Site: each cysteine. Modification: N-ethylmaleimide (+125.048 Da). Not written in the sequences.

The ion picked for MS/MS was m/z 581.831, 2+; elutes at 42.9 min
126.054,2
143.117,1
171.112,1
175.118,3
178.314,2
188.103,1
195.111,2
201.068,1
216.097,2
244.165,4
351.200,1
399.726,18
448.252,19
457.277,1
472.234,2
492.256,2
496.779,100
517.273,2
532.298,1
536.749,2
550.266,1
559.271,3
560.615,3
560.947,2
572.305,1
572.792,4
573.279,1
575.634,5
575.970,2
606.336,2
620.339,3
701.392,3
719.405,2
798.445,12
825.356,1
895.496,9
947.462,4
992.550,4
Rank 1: VAPPPPLSAASR
Estimated confidence: very high
Chemical formula: C52H87N15O15 | Theoretical neutral mass: 1161.6506 Da | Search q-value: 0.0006
Explained peaks:
143.117: a2
171.112: b2
175.118: y1
195.111: internal-PP
351.200: y7^2
399.726: y8^2
448.252: y9^2
496.779: y10^2
532.298: y11^2
701.392: y7
798.445: y8
895.496: y9
992.550: y10

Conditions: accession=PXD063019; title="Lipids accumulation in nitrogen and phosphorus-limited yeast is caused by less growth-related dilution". Organisms in this study: Yarrowia lipolytica and Rhodotorula toruloides. The protein sample was treated with trypsin for digestion. Which fragmentation method? HCD.